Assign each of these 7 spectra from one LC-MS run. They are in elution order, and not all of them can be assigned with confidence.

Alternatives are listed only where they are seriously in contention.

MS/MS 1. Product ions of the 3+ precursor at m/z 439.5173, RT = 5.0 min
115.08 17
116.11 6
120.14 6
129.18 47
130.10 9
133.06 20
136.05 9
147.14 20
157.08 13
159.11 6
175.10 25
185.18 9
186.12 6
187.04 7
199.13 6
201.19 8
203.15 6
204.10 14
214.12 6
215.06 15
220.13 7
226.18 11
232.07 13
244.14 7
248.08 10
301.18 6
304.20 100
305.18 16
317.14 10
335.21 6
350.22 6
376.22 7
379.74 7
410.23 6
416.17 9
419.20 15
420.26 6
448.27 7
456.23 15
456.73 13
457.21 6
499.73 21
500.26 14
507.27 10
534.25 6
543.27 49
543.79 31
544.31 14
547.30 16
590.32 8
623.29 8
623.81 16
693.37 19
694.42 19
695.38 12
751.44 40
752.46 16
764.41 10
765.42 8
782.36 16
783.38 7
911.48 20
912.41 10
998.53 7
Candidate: AC(+57.02)SSC(+57.02)GFKDER - 0.99
Error: +1.2 ppm
Matched intensity: 47%
Residues whose order the peaks leave open: G6-F7
Assignments:
ion	m/z
F immonium	120.14
y1-H2O	157.08
y1	175.10
a2	204.10
b2-H2O	214.12
b2	232.07
b3-H2O	301.18
y2	304.20
y6^2+	376.22
y10^3+	416.17
y3	419.20
y7^2+	456.23
y8^2+	499.73
b9^2+	507.27
y9-H2O^2+	534.25
y9^2+	543.27
y4	547.30
b6 or y10^2+	623.29
y6	751.44
y6 iso1	752.46
y7	911.48
y7 iso1	912.41
y8	998.53

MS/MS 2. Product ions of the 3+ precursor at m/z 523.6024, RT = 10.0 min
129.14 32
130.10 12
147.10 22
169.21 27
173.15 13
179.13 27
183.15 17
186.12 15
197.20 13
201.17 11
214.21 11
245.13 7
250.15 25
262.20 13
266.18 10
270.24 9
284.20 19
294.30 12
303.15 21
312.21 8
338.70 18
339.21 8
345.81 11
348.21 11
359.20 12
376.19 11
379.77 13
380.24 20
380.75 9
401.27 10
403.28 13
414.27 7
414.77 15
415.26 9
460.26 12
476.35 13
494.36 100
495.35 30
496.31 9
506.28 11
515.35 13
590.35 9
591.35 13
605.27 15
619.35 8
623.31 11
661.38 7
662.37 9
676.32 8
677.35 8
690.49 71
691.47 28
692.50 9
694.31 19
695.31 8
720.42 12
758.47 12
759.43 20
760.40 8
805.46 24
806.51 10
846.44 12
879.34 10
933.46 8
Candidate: PM(+15.99)NYTAGQPVPLHK - 0.90
Error: +2.3 ppm
Matched intensity: 44%
Residues whose order the peaks leave open: P1-M2, Y4-T5, P9-V10, P11-L12
Assignments:
ion	m/z
y1-H2O	129.14
y1	147.10
b2	245.13
y2-H2O	266.18
y2	284.20
b3	359.20
b7^2+	376.19
y3-NH3	380.24
y4-H2O	476.35
y4	494.36
y4 iso1	495.35
b5-H2O	605.27
b5	623.31
b6-H2O	676.32
y6	690.49
y6 iso1	691.47
b6	694.31
b6 iso1	695.31
b8	879.34

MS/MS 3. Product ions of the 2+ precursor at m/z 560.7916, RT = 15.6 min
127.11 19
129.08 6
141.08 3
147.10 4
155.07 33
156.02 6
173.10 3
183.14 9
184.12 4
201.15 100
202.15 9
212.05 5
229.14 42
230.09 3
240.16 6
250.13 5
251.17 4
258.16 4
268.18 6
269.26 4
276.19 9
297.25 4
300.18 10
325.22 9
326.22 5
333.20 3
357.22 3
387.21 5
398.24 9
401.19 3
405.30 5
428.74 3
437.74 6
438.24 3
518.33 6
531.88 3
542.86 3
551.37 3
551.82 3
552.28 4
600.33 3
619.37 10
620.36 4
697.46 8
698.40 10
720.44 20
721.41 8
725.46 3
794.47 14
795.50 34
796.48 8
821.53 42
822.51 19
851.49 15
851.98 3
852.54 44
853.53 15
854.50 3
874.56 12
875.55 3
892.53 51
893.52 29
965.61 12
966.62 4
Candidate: DLATTTLEEK - 0.99
Error: +2.4 ppm
Matched intensity: 54%
Residues whose order the peaks leave open: D1-L2
Assignments:
ion	m/z
y1-H2O	129.08
y1	147.10
a2	201.15
b2	229.14
y2-H2O	258.16
y2	276.19
b3	300.18
y3-H2O	387.21
b4	401.19
y3	405.30
y4	518.33
precursor-H2O^2+	551.82
y5	619.37
y5 iso1	620.36
b7-H2O	698.40
y6	720.44
y6 iso1	721.41
y7	821.53
y7 iso1	822.51
y8-H2O	874.56
y8	892.53
y8 iso1	893.52

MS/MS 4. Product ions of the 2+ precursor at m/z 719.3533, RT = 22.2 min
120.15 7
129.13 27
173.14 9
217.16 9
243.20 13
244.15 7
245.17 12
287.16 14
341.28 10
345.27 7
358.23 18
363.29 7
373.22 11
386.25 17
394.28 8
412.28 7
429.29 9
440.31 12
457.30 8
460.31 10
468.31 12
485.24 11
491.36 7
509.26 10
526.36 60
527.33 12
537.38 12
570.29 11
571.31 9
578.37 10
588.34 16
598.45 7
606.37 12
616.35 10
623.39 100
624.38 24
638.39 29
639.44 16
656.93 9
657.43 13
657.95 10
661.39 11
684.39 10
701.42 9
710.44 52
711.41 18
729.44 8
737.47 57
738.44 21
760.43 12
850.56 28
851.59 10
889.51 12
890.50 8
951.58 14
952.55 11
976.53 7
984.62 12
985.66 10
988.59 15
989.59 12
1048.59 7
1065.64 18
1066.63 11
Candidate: DEQNTIVTTFNR - 0.99
Error: +1.7 ppm
Matched intensity: 40%
Residues whose order the peaks leave open: D1-E2, T9-R12
Assignments:
ion	m/z
F immonium	120.15
a2	217.16
b2	245.17
a3	345.27
b3	373.22
y4	537.38
b5-H2O	570.29
b5	588.34
y5	638.39
y5 iso1	639.44
b6-NH3	684.39
b6	701.42
precursor-H2O^2+	710.44
y6	737.47
y6 iso1	738.44
y7	850.56
y7 iso1	851.59
y8	951.58
y8 iso1	952.55
b9-H2O	984.62
b9-H2O iso1	985.66
y9-NH3	1048.59
y9	1065.64
y9 iso1	1066.63

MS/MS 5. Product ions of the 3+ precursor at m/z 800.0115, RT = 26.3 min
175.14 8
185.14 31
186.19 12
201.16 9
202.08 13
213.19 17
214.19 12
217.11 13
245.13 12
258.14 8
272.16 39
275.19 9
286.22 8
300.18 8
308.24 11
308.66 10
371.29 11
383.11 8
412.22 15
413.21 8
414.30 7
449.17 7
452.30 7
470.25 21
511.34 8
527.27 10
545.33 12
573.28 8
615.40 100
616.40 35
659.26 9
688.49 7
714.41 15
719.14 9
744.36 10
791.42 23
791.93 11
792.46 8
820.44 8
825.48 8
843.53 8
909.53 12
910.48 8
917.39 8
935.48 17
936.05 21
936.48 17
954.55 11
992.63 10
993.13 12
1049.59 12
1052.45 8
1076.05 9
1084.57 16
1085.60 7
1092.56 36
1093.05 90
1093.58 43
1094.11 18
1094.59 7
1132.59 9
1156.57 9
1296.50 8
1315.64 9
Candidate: ESATVTC(+57.02)ADC(+57.02)GDEC(+57.02)QVPFVPR - 0.90
Error: +3.8 ppm
Matched intensity: 30%
Residues whose order the peaks leave open: E1-S2, A3-A8, C10-Q15, P17-F18
Assignments:
ion	m/z
y1	175.14
b2	217.11
y2	272.16
y5^2+	308.24
y3	371.29
b5-H2O	470.25
y5	615.40
y5 iso1	616.40
y6	714.41
b8	820.44
y14^2+ or y7-NH3	825.48
b9-H2O	917.39
b9	935.48

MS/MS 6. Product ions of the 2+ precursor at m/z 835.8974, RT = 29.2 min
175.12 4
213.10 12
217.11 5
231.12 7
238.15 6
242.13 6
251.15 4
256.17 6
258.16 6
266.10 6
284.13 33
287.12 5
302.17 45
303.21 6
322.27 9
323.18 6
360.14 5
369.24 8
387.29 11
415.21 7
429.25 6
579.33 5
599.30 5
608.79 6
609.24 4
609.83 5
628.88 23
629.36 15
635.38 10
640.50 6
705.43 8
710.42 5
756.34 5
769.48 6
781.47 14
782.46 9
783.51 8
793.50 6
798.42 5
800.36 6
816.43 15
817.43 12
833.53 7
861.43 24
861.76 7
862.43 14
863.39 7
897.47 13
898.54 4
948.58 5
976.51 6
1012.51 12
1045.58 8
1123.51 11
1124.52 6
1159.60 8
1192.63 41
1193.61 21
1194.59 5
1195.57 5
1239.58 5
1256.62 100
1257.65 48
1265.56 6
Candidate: ETAIPFDGAGYM(+15.99)LNR - 0.99
Error: +1.9 ppm
Matched intensity: 46%
Residues whose order the peaks leave open: E1-T2, G8-A9, G10-N14
Assignments:
ion	m/z
y1	175.12
b2-H2O	213.10
b2	231.12
b3-H2O	284.13
b3	302.17
a4	387.29
b4	415.21
y11^2+	628.88
b7-H2O	756.34
y6	769.48
y8	897.47
y8 iso1	898.54
y9	1012.51
y10	1159.60
y11-NH3	1239.58
y11	1256.62
y11 iso1	1257.65

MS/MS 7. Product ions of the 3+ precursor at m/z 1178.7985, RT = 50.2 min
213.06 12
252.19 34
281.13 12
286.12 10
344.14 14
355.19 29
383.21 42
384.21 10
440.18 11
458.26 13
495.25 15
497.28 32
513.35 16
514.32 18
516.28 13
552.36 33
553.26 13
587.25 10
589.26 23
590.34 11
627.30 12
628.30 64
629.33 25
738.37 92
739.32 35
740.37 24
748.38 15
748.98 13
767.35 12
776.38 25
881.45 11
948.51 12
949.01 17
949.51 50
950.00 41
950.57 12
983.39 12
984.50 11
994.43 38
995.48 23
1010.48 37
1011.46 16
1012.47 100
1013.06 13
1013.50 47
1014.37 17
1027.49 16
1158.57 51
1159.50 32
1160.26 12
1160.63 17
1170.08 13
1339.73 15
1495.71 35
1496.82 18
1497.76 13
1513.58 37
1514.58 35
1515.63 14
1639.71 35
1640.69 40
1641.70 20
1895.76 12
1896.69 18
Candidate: SAGGPPGGGEGGMPPGMGGMPPGMPGMGGMGGMPDMGGMM - 0.60
Assignments:
ion	m/z
y2	281.13
y7	738.37
y7 iso1	739.32
b10	767.35
b12	881.45
y10	983.39
b13-H2O	994.43
b13-H2O iso1	995.48
b13	1012.47
y16	1513.58
y16 iso1	1514.58
b20	1639.71
b20 iso1	1640.69
y20	1895.76

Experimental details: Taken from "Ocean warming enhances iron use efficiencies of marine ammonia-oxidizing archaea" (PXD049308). Derived from Nitrosopumilus maritimus SCM1. Digestion of the proteins employed trypsin. The spectra were recorded on Orbitrap Fusion. Fragment m/z values are accurate only to about 0.5.